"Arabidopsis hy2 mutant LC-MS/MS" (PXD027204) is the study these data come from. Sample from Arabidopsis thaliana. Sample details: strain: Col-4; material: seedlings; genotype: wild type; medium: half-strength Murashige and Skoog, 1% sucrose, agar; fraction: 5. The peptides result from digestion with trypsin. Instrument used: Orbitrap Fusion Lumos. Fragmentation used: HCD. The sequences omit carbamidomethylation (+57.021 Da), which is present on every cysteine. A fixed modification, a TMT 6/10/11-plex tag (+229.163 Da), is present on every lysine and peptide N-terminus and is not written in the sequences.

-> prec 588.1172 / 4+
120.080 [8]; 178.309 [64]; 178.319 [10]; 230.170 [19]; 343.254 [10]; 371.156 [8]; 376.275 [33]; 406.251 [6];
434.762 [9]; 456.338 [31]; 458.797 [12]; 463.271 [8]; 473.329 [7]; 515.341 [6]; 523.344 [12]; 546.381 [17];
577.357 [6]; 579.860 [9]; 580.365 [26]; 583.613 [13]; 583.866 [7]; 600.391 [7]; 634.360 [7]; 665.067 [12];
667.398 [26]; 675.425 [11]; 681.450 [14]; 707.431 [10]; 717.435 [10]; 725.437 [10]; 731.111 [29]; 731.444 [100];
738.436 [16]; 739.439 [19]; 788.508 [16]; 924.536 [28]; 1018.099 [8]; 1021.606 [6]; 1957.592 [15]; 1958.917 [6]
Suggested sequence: LKSELETVKEEK [high, 99%]
Formula: C94[13C]16H189N19[15N]4O31
Theoretical neutral mass: 2348.4338 Da
Explained intensity: 19%
Bond coverage: 6 of 11
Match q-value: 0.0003
Order not fixed by the main ion series: K2-E4, T7-K9
Peak labels: 230.17 [tag ion]; 343.25 [b1]; 376.28 [y1]; 458.80 [b4^2]; 515.34 [b5^2]; 579.86 [b6^2]; 583.61 [parent-18^4]; 583.87 [parent-18^4+i]; 634.36 [y3]; 717.44 [y8^2]